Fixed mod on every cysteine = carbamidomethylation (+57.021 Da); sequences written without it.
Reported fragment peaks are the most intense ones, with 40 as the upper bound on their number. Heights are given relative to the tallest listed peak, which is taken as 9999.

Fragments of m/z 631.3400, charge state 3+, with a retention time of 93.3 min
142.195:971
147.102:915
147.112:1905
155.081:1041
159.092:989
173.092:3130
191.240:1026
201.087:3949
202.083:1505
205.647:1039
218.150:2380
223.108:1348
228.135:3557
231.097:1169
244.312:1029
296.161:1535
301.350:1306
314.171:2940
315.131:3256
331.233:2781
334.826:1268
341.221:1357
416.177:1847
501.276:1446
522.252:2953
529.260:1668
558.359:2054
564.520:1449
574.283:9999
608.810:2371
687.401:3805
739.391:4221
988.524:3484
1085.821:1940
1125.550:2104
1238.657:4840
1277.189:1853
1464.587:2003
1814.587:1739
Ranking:
- EAILNSYIETAENILAK [99%]
Modified residues: none
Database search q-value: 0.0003
Source protein: Methylthioribose-1-phosphate isomerase (MRI1, A0A175VPT6)
Position in protein: 124-140
Species: Madurella mycetomatis
Fragment ions: 147.112 y1 | 218.150 y2 | 331.233 y3 | 558.359 y5 | 687.401 y6 | 988.524 y9 | 201.087 b2 | 314.171 b3 | 296.161 b3-H2O | 173.092 a2 | 315.131 int. AEN | 416.177 int. TAEN

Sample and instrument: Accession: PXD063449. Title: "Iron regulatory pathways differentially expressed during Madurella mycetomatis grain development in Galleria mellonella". Source organism: Madurella mycetomatis. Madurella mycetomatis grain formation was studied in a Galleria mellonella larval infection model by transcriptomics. Sample conditions: strain: MM55; material: mycelia; treatment: iron limitation; time: 7 days; medium: iron-deplete yeast nitrogen base with glucose and glutamine, pH 6.5; extract: SDS lysate, FASP tryptic digest. The proteins underwent trypsin digestion. MS/MS on Q Exactive, fragmentation by HCD.